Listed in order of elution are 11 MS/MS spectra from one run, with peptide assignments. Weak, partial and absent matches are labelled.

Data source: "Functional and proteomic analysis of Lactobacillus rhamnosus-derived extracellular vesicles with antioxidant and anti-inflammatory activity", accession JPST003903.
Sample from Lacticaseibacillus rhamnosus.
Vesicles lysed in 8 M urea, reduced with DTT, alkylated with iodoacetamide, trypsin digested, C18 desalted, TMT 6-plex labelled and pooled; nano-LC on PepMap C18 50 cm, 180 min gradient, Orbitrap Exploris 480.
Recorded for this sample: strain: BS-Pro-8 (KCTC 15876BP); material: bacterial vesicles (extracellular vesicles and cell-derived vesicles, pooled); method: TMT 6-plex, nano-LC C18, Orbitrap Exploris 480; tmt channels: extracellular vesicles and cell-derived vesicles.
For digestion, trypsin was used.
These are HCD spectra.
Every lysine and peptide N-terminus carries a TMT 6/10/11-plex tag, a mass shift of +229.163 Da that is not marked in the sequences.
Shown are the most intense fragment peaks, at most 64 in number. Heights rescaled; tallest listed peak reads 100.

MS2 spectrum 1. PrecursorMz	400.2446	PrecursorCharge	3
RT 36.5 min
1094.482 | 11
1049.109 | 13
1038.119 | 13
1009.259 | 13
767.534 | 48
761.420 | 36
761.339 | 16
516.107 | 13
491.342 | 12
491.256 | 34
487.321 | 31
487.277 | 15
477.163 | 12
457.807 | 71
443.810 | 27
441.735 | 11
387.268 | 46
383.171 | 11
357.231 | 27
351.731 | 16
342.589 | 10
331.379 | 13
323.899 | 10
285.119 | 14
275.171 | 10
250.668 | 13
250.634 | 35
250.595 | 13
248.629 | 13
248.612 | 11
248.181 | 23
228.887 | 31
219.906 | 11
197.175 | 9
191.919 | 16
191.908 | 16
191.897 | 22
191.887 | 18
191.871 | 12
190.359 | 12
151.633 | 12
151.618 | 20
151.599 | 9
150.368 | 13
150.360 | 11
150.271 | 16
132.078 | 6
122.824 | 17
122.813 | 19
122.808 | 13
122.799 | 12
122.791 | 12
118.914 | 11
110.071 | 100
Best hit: unassigned

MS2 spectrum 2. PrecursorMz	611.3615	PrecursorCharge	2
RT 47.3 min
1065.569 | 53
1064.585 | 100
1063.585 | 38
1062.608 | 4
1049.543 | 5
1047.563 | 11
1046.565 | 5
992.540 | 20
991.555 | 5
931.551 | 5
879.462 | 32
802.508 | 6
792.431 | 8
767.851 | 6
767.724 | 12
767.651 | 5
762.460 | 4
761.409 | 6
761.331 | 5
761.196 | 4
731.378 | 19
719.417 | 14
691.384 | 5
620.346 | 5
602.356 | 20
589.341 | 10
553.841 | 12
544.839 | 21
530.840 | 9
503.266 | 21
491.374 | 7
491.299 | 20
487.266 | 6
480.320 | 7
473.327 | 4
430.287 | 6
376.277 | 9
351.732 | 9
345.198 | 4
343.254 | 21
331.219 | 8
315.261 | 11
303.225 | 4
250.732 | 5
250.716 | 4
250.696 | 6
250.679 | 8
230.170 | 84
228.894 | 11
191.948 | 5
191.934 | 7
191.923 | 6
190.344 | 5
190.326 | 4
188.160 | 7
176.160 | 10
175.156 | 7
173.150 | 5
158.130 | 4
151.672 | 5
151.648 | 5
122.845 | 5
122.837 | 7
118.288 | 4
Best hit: ISTAKED
Probability correct: 0.90
Also possible: none in contention
PTMs: only the fixed ones
Fragment matches:
- 620.346: y3
- 691.384: y4
- 792.431: y5
- 879.462: y6
- 343.254: b1
- 430.287: b2
- 480.320: b5(2+)
- 544.839: b6(2+)
- 315.261: a1
- 602.356: p-H2O(2+)
- 230.170: whole tag

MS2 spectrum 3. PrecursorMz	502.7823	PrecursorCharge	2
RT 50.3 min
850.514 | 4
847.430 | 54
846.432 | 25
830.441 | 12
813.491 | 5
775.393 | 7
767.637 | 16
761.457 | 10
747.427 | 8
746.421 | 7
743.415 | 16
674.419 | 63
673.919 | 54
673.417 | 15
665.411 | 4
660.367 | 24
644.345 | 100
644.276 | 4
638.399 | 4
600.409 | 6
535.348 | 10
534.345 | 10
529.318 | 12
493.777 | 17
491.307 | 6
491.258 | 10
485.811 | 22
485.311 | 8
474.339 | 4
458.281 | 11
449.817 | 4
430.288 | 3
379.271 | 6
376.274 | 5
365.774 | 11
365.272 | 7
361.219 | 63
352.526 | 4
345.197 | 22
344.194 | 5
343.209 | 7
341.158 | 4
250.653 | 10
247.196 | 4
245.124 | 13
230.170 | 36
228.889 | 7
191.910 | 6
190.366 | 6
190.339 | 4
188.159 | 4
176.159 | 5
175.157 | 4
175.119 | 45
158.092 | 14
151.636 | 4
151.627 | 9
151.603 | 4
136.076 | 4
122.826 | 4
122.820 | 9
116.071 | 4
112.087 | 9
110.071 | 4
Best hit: DLADVSR
Probability correct: 0.80
Also possible: other, 0.20
Fragment matches:
- 175.119: y1
- 361.219: y3
- 660.367: y6
- 345.197: b1
- 458.281: b2
- 529.318: b3
- 644.345: b4
- 743.415: b5
- 830.441: b6
- 158.092: y1-NH3
- 245.124: y2-NH3
- 343.209: y3-H2O
- 344.194: y3-NH3
- 430.288: a2
- 493.777: p-H2O(2+)
- 112.087: Imm-R-NH3
- 230.170: whole tag

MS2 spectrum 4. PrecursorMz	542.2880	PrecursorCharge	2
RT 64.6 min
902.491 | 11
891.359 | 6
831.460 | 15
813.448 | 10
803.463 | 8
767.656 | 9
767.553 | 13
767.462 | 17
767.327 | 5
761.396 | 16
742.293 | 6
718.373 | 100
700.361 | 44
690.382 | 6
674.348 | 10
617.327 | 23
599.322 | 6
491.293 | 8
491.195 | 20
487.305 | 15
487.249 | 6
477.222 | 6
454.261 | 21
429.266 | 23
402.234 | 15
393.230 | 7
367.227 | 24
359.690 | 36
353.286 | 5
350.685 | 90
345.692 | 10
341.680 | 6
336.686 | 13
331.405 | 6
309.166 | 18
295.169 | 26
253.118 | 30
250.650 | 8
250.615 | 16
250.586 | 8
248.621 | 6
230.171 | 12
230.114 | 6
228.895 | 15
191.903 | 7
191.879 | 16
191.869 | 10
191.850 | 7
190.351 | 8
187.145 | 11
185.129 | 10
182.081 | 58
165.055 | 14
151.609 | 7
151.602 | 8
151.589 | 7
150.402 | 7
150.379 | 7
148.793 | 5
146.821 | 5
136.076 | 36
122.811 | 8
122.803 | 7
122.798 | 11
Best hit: HSYTIAY
Probability correct: 0.85
Also possible: other, 0.15
PTMs: only the fixed ones; From protein: Uncharacterized protein (BWR10_04880, A0A0E3CN90); Taxon: Lacticaseibacillus rhamnosus
Fragment matches:
- 182.081: y1
- 253.118: y2
- 367.227: b1
- 454.261: b2
- 617.327: b3
- 718.373: b4
- 359.690: b4(2+)
- 831.460: b5
- 902.491: b6
- 599.322: b3-H2O
- 700.361: b4-H2O
- 350.685: b4-H2O(2+)
- 813.448: b5-H2O
- 803.463: a5
- 185.129: int(IA)
- 136.076: Imm-Y
- 230.171: whole tag

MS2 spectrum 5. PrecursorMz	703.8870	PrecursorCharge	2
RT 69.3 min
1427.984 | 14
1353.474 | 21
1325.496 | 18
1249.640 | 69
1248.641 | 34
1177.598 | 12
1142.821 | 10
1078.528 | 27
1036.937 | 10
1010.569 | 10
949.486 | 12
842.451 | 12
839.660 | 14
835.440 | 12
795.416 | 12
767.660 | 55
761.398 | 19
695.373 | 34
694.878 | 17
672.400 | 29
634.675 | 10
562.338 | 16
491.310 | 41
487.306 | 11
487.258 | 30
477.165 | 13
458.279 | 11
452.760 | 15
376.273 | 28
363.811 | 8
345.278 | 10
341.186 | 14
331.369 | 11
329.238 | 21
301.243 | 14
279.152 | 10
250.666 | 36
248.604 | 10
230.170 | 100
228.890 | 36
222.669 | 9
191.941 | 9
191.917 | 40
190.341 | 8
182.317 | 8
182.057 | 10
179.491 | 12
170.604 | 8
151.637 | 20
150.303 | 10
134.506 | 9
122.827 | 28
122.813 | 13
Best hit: VENSWGEK
Probability correct: 0.80
Also possible: other, 0.20
Fragment matches:
- 376.273: y1
- 562.338: y3
- 835.440: y5
- 949.486: y6
- 1078.528: y7
- 329.238: b1
- 458.279: b2
- 487.306: y2-H2O
- 301.243: a1
- 694.878: p-H2O(2+)
- 695.373: p-NH3(2+)
- 230.170: whole tag

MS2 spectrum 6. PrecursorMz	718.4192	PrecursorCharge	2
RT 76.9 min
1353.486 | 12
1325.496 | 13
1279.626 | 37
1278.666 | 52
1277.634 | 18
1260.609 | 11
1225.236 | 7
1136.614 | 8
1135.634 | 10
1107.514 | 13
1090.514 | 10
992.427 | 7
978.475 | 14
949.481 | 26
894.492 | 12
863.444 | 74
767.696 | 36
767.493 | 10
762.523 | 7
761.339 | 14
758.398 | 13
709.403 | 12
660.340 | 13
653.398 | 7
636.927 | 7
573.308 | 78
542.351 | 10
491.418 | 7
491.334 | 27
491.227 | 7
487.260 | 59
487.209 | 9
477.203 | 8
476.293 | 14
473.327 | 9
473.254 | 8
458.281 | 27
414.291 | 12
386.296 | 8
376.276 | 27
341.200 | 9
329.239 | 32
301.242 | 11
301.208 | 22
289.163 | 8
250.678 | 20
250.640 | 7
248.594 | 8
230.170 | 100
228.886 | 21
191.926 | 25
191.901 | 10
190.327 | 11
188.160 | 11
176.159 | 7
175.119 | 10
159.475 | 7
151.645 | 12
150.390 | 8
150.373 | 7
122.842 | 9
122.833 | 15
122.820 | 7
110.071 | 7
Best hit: ALQNAGFEK
Probability correct: 0.55
Also possible: other, 0.45
Fragment matches:
- 376.276: y1
- 709.403: y4
- 894.492: y6
- 1135.634: y8
- 301.208: b1
- 414.291: b2
- 542.351: b3
- 386.296: a2
- 230.170: whole tag

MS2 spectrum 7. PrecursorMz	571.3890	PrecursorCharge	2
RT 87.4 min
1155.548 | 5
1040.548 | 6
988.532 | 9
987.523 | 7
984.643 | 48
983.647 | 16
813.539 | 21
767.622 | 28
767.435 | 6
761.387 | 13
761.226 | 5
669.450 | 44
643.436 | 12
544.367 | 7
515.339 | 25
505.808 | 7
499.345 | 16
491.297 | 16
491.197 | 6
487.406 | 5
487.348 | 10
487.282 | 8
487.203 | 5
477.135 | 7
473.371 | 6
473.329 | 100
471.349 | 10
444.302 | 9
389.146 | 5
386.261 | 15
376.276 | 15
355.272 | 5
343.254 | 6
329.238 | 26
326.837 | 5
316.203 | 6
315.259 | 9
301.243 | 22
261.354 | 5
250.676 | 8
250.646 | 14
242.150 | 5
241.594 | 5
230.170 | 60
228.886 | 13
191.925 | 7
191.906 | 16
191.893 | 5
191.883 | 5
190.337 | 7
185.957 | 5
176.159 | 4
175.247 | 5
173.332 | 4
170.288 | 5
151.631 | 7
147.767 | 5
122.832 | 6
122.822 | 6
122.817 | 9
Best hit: VGLAVPK
Probability correct: 0.55
Also possible: other, 0.45
Fragment matches:
- 376.276: y1
- 473.329: y2
- 643.436: y4
- 813.539: y6
- 329.238: b1
- 386.261: b2
- 499.345: b3
- 669.450: b5
- 301.243: a1
- 471.349: a3
- 242.150: int(GLA)
- 230.170: whole tag

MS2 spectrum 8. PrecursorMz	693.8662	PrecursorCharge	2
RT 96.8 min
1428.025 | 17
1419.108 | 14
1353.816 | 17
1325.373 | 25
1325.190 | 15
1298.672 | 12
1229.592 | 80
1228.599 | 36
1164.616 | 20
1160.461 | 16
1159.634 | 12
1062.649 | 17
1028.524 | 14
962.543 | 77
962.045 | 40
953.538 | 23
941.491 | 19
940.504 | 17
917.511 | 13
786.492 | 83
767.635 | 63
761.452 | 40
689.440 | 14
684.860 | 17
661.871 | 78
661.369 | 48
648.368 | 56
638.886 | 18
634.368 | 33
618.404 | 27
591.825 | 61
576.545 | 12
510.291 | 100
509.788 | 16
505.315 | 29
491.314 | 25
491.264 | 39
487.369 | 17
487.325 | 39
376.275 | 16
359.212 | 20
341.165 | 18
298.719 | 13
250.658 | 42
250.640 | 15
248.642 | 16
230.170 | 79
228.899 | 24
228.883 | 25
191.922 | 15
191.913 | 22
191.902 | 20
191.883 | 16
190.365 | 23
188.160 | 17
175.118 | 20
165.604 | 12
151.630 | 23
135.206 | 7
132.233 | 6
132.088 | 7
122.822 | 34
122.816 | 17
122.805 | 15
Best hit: ESFSFISQGR
Probability correct: 0.60
Also possible: other, 0.40
Fragment matches:
- 175.118: y1
- 941.491: y8
- 1028.524: y9
- 359.212: b1
- 940.504: b6
- 684.860: p-H2O(2+)
- 230.170: whole tag
Probably co-isolated: TTDKDYLPAIEK (3+, m/z 694.41): y1 376.275, y3 618.404, y4 689.440, y5 786.492, y7 1062.649

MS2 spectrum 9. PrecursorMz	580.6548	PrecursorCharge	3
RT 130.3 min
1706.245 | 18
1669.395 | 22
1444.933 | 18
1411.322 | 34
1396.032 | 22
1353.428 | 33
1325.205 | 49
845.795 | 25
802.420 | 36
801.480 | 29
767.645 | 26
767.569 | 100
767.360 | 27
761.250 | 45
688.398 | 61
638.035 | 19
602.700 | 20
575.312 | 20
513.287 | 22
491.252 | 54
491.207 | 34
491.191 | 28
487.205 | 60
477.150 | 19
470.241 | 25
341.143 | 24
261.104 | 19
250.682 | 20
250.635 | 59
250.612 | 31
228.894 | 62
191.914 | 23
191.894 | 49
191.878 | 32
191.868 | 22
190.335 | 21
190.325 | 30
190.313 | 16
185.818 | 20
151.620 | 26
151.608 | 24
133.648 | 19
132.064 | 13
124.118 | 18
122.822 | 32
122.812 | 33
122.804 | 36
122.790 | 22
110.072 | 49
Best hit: EDQLSHLLSEAIR
Probability correct: 0.65
Also possible: other, 0.35
Fragment matches:
- 575.312: y5
- 688.398: y6
- 801.480: y7
- 513.287: y9(2+)
- 802.420: b5
- 470.241: b6(2+)
- 110.072: Imm-H

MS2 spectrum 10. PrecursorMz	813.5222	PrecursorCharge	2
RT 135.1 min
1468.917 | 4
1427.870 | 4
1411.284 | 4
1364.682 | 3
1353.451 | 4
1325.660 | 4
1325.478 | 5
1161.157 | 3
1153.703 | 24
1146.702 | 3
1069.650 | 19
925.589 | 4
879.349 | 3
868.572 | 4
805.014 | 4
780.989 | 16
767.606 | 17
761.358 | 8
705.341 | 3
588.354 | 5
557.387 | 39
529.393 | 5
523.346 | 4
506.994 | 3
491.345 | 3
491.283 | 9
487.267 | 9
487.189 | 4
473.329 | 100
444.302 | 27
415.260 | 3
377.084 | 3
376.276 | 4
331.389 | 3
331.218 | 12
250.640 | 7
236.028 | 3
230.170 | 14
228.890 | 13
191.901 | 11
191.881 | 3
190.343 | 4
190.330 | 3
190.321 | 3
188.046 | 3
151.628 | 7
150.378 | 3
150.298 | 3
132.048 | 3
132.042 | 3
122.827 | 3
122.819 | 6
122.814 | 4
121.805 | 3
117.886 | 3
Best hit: TIIPTLGLDPK
Probability correct: 0.90
Also possible: none in contention
PTMs: only the fixed ones
Fragment matches:
- 376.276: y1
- 473.329: y2
- 588.354: y3
- 1069.650: y8
- 331.218: b1
- 444.302: b2
- 557.387: b3
- 868.572: b6
- 925.589: b7
- 1153.703: b9
- 529.393: a3
- 230.170: whole tag

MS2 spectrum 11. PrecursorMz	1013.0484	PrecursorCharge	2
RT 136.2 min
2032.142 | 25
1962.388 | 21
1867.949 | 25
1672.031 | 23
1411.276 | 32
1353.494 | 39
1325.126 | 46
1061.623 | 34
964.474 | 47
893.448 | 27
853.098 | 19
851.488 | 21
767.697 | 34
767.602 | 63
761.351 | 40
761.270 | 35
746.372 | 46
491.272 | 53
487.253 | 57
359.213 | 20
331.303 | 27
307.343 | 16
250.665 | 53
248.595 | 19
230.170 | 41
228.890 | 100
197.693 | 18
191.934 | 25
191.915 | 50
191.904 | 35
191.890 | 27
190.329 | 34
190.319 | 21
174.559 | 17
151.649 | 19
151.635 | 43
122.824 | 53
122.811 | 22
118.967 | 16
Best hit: EMGQAFAPLTTWSK
Probability correct: 0.85
Also possible: other, 0.15
PTMs: only the fixed ones
Fragment matches:
- 851.488: y5
- 1061.623: y7
- 359.213: b1
- 746.372: b5
- 893.448: b6
- 964.474: b7
- 230.170: whole tag